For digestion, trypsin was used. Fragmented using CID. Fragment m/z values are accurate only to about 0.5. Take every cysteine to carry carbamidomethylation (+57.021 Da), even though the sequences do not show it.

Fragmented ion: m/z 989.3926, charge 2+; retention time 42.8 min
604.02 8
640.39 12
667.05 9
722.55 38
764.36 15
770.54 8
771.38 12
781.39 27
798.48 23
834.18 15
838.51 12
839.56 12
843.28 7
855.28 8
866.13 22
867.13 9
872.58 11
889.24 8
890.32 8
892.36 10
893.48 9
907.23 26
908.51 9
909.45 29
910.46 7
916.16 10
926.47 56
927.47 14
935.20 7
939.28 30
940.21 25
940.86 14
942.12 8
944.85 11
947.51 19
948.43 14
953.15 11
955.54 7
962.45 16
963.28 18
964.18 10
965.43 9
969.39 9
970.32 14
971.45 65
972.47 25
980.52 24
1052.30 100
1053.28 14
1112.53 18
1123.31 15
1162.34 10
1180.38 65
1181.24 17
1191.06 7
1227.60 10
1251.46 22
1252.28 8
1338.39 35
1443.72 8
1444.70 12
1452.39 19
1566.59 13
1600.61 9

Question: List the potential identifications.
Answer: LNALNNSAGAADDDEEDDE, firm

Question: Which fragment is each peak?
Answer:
b(6) 640.39
b(8)-17 781.39
b(8) 798.48
b(9) 855.28
y(7) 866.13
y(7) isotope 867.13
b(10)-18 908.51
b(10)-17 909.45
b(10)-17 isotope 910.46
b(10) 926.47
b(10) isotope 927.47
y(8)-18 963.28
y(8)-18 isotope 964.18
y(9) 1052.30
y(9) isotope 1053.28
b(12) 1112.53
y(10) 1123.31
y(11)-18 1162.34
y(11) 1180.38
y(11) isotope 1181.24
b(13) 1227.60
y(12) 1251.46
y(12) isotope 1252.28
y(13) 1338.39
y(14) 1452.39
y(15) 1566.59
b(16) 1600.61

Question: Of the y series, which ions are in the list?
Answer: y7, y9, y10, y11, y12, y13, y14 and y15.